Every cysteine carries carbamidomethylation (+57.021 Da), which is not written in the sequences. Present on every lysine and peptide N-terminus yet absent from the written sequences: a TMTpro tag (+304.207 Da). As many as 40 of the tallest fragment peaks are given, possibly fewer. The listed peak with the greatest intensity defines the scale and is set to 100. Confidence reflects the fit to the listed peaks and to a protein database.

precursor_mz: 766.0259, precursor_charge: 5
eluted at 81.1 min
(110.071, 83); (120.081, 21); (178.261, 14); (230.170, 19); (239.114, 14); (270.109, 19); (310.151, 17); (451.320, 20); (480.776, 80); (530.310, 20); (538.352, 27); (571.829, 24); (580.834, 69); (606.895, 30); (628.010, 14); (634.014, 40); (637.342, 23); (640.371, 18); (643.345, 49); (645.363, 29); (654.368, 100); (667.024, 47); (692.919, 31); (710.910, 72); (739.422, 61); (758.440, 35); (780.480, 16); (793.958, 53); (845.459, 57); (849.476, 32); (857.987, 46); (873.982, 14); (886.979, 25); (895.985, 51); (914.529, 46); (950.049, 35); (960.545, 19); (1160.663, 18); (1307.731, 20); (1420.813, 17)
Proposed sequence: RLAAEDVTFIGPDTHAIQAMGDKIESK
Confidence: 99%
Modified residues: only the fixed ones | Precursor error: +0.4 ppm | Explained intensity: 90% | Backbone bonds with an ion: 18 of 26 | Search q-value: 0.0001 | Source protein: Propionyl-CoA carboxylase alpha chain, mitochondrial (Pcca, Q91ZA3) | Taxon: Mus musculus | Order taken from the database: R1-D6, P12-D13, G21-D22, I24-E25
Fragment annotation:
mz,ion
110.071,H immonium
120.081,F immonium
239.114,int. TH
270.109,int. GPD
310.151,int. THA
451.320,y1
480.776,b6++
530.310,b7++
538.352,y2
571.829,b8-H2O++
580.834,b8++
606.895,y5++
643.345,b15+++
645.363,b9-H2O++
654.368,b9++
667.024,b16+++
692.919,y7++
710.910,b10++
739.422,b11++
758.440,y8++
780.480,y4
793.958,y9++
845.459,b13++
849.476,y10-NH3++
857.987,y10++
886.979,b14-H2O++
895.985,b14++
914.529,y11++
950.049,y12++
960.545,b6
1160.663,b8
1307.731,b9
1420.813,b10

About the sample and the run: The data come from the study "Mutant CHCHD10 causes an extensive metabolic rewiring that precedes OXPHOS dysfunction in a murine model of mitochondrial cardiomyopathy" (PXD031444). This one is from Mus musculus. Experimental condition: material: heart. The proteins underwent trypsin digestion. Data were collected with HCD fragmentation on Orbitrap Fusion Lumos.